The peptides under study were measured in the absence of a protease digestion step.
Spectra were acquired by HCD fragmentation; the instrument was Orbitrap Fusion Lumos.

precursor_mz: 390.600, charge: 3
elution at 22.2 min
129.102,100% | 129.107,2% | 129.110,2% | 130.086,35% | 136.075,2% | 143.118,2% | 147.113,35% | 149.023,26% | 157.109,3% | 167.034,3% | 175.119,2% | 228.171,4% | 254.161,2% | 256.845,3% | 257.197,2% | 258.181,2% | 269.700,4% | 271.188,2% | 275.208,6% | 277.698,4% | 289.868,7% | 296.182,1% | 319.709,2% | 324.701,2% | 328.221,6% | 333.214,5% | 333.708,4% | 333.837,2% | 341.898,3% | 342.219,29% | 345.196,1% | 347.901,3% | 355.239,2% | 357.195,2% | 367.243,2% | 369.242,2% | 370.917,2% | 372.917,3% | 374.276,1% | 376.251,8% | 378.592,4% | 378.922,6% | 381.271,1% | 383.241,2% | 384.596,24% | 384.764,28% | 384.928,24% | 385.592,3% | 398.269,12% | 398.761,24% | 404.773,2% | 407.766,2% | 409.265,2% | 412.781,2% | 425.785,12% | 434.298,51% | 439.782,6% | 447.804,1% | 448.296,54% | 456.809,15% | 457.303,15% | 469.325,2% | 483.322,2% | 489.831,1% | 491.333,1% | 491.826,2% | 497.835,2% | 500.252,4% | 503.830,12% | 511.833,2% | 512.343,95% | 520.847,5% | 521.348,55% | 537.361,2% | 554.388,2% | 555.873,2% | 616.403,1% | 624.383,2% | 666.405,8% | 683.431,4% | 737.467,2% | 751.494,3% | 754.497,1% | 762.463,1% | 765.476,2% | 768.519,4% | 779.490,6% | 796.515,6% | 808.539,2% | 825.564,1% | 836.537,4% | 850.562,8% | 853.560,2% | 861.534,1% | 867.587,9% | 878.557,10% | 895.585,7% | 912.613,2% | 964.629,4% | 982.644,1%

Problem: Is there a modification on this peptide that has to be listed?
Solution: Negative.

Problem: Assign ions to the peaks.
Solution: y1-H2O = 129.102, y1-NH3 = 130.086, y1 = 147.113, b2++ = 157.109, int VK = 228.171, y2-H2O = 257.197, y2-NH3 = 258.181, y2 = 275.208, b4++ = 277.698, b2-NH3 = 296.182, b5-H2O++ = 333.214, b5-NH3++ = 333.708, b5++ = 342.219, y3 = 374.276, precursor-H2O+++ = 384.596, precursor-NH3+++ = 384.928, b6++ = 398.761, b3-NH3 = 409.265, b7-NH3++ = 439.782, b7++ = 448.296, b8-NH3++ = 503.830, b8++ = 512.343, b4-NH3 = 537.361, b4 = 554.388, y5 = 616.403, b5-NH3 = 666.405, b5 = 683.431, a6 = 768.519, b6-NH3 = 779.490, b6 = 796.515, a7 = 867.587, b7-NH3 = 878.557, b7 = 895.585

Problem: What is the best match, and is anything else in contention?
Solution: RRIKEIVKK, near certain

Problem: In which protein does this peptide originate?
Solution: Putative heat shock protein HSP 90-alpha A5 (HSP90AA5P, Q58FG0), residues 31 to 39 (not unique: other genes encoding it, 1).